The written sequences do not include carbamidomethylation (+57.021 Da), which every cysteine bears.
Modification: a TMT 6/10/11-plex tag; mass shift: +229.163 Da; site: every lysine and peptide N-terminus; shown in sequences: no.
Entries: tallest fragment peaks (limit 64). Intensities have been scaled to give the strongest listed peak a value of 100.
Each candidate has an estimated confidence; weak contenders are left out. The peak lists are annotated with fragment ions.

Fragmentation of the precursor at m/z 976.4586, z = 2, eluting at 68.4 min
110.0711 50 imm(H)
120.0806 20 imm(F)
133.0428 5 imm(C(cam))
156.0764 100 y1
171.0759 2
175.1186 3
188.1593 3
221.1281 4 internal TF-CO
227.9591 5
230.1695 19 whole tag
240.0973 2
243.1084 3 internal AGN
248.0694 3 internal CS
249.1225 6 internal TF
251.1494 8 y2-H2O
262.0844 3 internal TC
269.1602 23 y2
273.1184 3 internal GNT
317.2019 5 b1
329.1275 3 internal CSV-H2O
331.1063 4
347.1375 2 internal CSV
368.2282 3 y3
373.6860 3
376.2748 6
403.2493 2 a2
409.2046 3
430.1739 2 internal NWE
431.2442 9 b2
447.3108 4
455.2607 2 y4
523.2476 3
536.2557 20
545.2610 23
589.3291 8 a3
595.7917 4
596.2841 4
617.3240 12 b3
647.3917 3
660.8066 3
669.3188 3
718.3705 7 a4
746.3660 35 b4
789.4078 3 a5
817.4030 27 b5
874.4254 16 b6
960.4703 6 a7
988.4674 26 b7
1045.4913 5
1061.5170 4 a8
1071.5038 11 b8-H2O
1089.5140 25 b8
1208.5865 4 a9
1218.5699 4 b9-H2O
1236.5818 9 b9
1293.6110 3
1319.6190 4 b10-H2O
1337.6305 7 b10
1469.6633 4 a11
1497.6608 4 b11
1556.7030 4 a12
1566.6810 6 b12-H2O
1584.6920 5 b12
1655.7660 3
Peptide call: SNWEAGNTFTCSVLH
Certainty: firm
PTMs: only the fixed ones | Chemical formula: C82[13C]4H127N22[15N]O27S | Monoisotopic mass: 1950.9097 Da | Precursor error: -3.6 ppm | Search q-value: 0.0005 | Stretches of unproven order: none

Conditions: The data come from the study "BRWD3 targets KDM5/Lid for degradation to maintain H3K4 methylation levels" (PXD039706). Sample: Drosophila melanogaster. Experimental condition: material: embryos; time: 18-24 h after egg laying; extract: anti-HA immunoprecipitation; mixed conditions: BRWD3-HA IP and Oregon-R control IP, 3 replicates each. The protease here was trypsin. MS instrument: Orbitrap Fusion | fragmentation: HCD.